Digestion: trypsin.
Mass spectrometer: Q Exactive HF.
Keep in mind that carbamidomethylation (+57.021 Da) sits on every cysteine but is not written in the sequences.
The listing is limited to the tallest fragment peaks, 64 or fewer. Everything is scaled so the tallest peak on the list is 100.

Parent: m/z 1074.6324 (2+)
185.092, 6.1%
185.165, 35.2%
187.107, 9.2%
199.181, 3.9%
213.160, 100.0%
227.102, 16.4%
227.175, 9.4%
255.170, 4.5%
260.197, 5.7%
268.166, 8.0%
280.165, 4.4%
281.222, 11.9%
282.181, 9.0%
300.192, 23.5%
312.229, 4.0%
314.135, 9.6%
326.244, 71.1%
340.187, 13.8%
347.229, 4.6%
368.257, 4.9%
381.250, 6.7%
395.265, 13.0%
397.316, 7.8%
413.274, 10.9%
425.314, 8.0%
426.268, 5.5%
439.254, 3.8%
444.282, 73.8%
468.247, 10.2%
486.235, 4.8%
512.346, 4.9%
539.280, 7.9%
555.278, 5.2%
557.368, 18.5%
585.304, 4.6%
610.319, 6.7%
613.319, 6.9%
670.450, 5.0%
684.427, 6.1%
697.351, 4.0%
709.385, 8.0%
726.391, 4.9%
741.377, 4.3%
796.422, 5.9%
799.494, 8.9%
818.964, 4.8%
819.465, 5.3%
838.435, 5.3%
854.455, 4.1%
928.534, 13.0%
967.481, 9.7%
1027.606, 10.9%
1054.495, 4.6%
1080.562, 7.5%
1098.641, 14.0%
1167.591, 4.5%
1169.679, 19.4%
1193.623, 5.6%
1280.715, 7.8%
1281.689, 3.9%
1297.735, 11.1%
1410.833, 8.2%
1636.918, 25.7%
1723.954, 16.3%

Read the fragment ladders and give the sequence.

The precursor has m/z 1074.6324 and charge 2+, which gives a neutral mass of 2147.250 Da.

y ions in order from the C-terminus, measured from water plus a proton (19.018):
y2 260.197: +241.179 = perhaps K + L/I (order unknown)
y3 347.229: +87.032 = S
y4 444.282: +97.053 = P
y5 557.368: +113.086 = L/I
y6 670.450: +113.082 = L/I
y7 799.494: +129.044 = E
y8 928.534: +129.040 = E
y9 1027.606: +99.072 = V
y10 1098.641: +71.035 = A
y11 1169.679: +71.038 = A
y12 1297.735: +128.056 = Q
y13 1410.833: +113.098 = L/I
y15 1636.918: +226.085 = perhaps E + P (order unknown)
y16 1723.954: +87.036 = S
Remainder from the last y ion to MH+: 424.30 = residues not identified by this step

b series, reading in from the N-terminus, initial value a proton (1.007):
b2 213.160: +212.153 = perhaps L/I + V (order unknown)
b3 326.244: +113.084 = L/I
b4 425.314: +99.070 = V
b5 512.346: +87.032 = S

Result: <212.153>LVS<226.085>LQAAVEELLPS<241.179>, incomplete where a mass is shown. Each L may be isoleucine.

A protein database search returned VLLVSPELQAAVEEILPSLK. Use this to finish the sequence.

212.153 = VL (calculated 212.152)
226.085 = PE (calculated 226.095)
241.179 = LK (calculated 241.179)
Peptide mass: 2147.245 Da (calculated).

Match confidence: near certain
Peak assignments: b2 (213.160) | y4 (444.282) | b3 (326.244) | a2 (185.165) | y15 (1636.918) | internal-LVS (300.192) | y11 (1169.679) | y5 (557.368) | internal-PE (227.102) | y16 (1723.954) | y10 (1098.641) | internal-PEL (340.187) | y8 (928.534) | y12 (1297.735) | internal-LLVS (413.274) | y9 (1027.606) | internal-PELQ (468.247) | internal-SPE (314.135) | internal-LL (227.175) | internal-VS (187.107) | internal-LVS-H2O (282.181) | y7 (799.494) | y13 (1410.833) | b4 (425.314) | internal-PELQA (539.280) | a4 (397.316) | y12-NH3 (1280.715) | internal-PELQAA (610.319) | internal-SP (185.092) | y2 (260.197) | y4-H2O (426.268) | y15^2+i (819.465) | y6 (670.450) | b5 (512.346) | y15^2 (818.964) | y3 (347.229) | internal-LL-CO (199.181)